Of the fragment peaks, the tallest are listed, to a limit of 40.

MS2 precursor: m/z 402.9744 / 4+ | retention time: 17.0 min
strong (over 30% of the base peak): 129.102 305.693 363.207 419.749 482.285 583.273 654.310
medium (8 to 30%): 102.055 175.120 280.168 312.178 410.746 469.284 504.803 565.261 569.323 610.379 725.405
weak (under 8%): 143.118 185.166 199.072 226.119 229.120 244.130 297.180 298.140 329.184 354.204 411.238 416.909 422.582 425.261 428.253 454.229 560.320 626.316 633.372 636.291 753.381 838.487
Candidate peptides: {"EDVKEAVLDKGLHR": 0.99}
PTMs: none; Theoretical neutral mass: 1607.8631 Da; Precursor mass error: +3.3 ppm; Bonds covered: 11 of 13; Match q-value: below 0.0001; Observed mass: 1607.868 Da; Order not fixed by the main ion series: E1-V3
Fragment assignments: [(102.055, "a1+"), (175.120, "y1+"), (229.120, "LD internal"), (244.130, "DK internal"), (280.168, "y7+++"), (297.180, "y5-NH3++"), (305.693, "y5++"), (312.178, "y2+"), (329.184, "KEA internal"), (354.204, "y6-H2O++"), (363.207, "y6++"), (410.746, "y7-H2O++"), (411.238, "y7-NH3++"), (419.749, "y7++"), (422.582, "y11+++"), (425.261, "y3+"), (428.253, "VKEA internal"), (454.229, "b4-H2O+"), (469.284, "y8++"), (482.285, "y4+"), (504.803, "y9++"), (560.320, "y10-H2O++"), (569.323, "y10++"), (583.273, "b5-H2O+"), (610.379, "y5+"), (633.372, "y11++"), (654.310, "b6-H2O+"), (725.405, "y6+"), (753.381, "b7-H2O+"), (838.487, "y7+")]

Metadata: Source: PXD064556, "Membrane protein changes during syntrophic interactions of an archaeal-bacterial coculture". The study covers Nitratidesulfovibrio vulgaris str. Hildenborough and Methanococcus maripaludis S2. The sample: treatment: monoculture; material: whole cells; medium: CCMA medium, anaerobic, 37 °C; time: stationary phase. Enzyme: trypsin. Peptides were fragmented with HCD and the spectra were recorded on Orbitrap Exploris 480.